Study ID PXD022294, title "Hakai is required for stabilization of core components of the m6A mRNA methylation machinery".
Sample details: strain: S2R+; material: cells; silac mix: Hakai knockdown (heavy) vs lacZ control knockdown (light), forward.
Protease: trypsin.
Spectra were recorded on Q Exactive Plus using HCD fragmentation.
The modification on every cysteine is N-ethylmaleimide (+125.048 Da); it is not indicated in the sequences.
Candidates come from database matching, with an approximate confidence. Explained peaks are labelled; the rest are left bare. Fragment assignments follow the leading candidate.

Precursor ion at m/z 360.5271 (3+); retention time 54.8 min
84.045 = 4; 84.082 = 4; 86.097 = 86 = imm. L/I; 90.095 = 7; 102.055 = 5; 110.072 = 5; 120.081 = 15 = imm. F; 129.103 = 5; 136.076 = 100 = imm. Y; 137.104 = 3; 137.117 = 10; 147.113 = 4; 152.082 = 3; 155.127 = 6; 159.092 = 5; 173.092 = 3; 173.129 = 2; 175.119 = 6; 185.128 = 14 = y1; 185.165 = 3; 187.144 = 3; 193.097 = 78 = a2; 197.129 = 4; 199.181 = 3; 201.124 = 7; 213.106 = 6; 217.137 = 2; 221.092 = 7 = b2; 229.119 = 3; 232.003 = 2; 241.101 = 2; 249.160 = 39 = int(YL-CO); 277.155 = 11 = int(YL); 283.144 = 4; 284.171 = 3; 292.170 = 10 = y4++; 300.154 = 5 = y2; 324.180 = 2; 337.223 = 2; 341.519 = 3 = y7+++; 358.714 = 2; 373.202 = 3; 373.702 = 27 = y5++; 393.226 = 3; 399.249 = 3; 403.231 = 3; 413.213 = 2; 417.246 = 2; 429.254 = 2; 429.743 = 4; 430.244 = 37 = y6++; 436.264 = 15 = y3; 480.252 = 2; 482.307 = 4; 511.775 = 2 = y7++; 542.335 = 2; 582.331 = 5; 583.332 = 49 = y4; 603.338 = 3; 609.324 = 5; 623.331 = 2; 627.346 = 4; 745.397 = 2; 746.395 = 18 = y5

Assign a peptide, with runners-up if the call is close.
GYLYFK(+8)DR(+10) (99%)